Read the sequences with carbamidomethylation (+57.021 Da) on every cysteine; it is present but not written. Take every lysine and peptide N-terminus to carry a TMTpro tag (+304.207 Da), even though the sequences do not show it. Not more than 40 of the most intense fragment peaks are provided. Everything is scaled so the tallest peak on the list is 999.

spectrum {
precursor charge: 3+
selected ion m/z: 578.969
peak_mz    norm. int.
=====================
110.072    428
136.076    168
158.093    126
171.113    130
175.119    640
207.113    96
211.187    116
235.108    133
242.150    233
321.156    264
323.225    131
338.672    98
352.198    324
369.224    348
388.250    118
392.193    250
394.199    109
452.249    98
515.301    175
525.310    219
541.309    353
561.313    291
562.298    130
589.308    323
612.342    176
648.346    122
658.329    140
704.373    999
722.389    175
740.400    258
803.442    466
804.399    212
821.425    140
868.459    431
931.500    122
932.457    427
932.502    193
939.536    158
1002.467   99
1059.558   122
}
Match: M(+15.99)HSQQVYATPPR, probability 99%
Formula: C69[13C]7H120N20[15N]2O22S; Calculated monoisotopic mass: 1733.8844 Da; Protein match: Interferon-induced transmembrane protein 1-like (LOC103048963, A0A9F2WIN3); Residues: 46-57; Neutral mass: 1733.885 Da; Order taken from the database: A8-T9
Fragment assignments:
175.12,y1
369.22,y3
541.31,y5
704.37,y6
803.44,y7
931.50,y8
1059.56,y9
452.25,b1
589.31,b2
338.67,b3^2
804.40,b4
932.46,b5
158.09,y1-NH3
352.20,y3-NH3
525.31,b2-CH4SO
612.34,b3-CH4SO
658.33,b3-H2O
740.40,b4-CH4SO
868.46,b5-CH4SO
561.31,a2
648.35,a3
207.11,internal YA-CO
235.11,internal YA
110.07,imm. H
136.08,imm. Y

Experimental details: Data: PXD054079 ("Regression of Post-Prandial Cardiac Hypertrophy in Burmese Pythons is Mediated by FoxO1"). Taxon: Python bivittatus. Conditions of this sample: material: heart ventricle tissue; mixed: pooled feeding timepoints (TMT multiplex). Digestion of the proteins employed trypsin. MS/MS acquired on Q Exactive HF-X. Fragment peaks have been charge-reduced to 1+ wherever their charge could be determined.